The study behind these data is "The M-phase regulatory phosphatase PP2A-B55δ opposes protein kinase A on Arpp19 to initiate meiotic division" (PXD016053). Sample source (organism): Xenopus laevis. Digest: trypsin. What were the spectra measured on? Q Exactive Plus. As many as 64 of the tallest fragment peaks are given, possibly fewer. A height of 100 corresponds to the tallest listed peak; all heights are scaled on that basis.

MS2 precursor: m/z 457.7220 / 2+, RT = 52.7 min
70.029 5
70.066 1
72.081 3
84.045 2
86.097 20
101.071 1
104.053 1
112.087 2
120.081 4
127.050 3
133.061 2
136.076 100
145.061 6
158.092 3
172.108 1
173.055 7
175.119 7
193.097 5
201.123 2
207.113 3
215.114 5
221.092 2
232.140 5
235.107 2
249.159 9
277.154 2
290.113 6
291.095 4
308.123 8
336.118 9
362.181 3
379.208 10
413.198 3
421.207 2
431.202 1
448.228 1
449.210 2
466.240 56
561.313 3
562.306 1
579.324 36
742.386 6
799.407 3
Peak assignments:
| m/z | ion |
|---|---|
| 175.119 | y1 |
| 232.140 | y2 |
| 379.208 | y3 |
| 466.240 | y4 |
| 579.324 | y5 |
| 742.386 | y6 |
| 799.407 | y7 |
| 173.055 | b2 |
| 336.118 | b3 |
| 158.092 | y1-NH3 |
| 215.114 | y2-NH3 |
| 362.181 | y3-NH3 |
| 448.228 | y4-H2O |
| 561.313 | y5-H2O |
| 145.061 | a2 |
| 308.123 | a3 |
| 193.097 | int GY-CO |
| 201.123 | int LS |
| 207.113 | int SF-CO |
| 221.092 | int GY |
| 235.107 | int SF |
| 249.159 | int YL-CO |
| 277.154 | int YL |
| 421.207 | int GYLS |
| 86.097 | Imm-L/I |
| 112.087 | Imm-R-NH3 |
| 120.081 | Imm-F |
| 136.076 | Imm-Y |
Proposed peptide: N[Deamidated]GYLSFGR
Confidence: 99%
Modified residues: deamidation on N1; Chemical formula: C41H59N11O13; Precursor mass error: +0.1 ppm; Share of listed intensity explained: 89%; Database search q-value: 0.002; Observed mass: 913.429 Da